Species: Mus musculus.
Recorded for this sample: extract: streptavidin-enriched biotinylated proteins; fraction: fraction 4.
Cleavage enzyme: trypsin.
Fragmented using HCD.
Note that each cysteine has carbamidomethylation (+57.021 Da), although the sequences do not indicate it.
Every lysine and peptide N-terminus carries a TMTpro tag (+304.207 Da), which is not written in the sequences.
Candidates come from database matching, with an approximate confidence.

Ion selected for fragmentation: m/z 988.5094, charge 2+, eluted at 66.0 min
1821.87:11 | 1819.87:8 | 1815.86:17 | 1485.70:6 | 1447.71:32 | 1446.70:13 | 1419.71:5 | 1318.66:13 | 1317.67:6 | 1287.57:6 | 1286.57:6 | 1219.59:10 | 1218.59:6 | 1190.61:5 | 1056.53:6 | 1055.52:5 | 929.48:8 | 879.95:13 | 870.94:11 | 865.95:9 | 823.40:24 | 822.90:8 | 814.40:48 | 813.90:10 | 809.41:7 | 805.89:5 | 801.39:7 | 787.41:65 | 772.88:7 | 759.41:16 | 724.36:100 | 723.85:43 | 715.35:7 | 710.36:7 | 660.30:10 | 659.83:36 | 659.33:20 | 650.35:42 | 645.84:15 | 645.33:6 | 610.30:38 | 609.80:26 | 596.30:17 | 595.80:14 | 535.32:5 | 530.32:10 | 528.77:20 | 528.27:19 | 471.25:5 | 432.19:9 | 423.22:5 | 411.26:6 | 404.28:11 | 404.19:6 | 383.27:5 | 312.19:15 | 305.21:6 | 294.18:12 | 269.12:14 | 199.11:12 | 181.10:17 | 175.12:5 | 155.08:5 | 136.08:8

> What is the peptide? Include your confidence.
  VMDHPGNYVEPTIVT | confident

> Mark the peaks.
530.32 [y_5]; 404.28 [b_1]; 535.32 [b_2]; 650.35 [b_3]; 787.41 [b_4]; 1055.52 [b_7]; 528.27 [b_7(2+)]; 1218.59 [b_8]; 609.80 [b_8(2+)]; 1317.67 [b_9]; 659.33 [b_9(2+)]; 1446.70 [b_10]; 723.85 [b_10(2+)]; 822.90 [b_12(2+)]; 813.90 [b_12-H2O(2+)]; 759.41 [a_4]; 269.12 [int PGN]; 294.18 [int PTI-H2O]; 312.19 [int PTI]; 411.26 [int PTIV]; 432.19 [int PGNY]; 660.30 [int PGNYVE]; 136.08 [imm Y]; 305.21 [intact tag]; 528.77 [b_7(2+)+i]; 610.30 [b_8(2+)+i]; 1056.53 [b_7+i]

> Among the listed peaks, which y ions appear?
y5.

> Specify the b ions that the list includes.
b1, b2, b3, b4, b7, b8, b9, b10 and b12.

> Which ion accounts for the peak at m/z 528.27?
That's b_7(2+) at m/z 528.27, in other words the first 7 residues (VMDHPGN), charge 2+.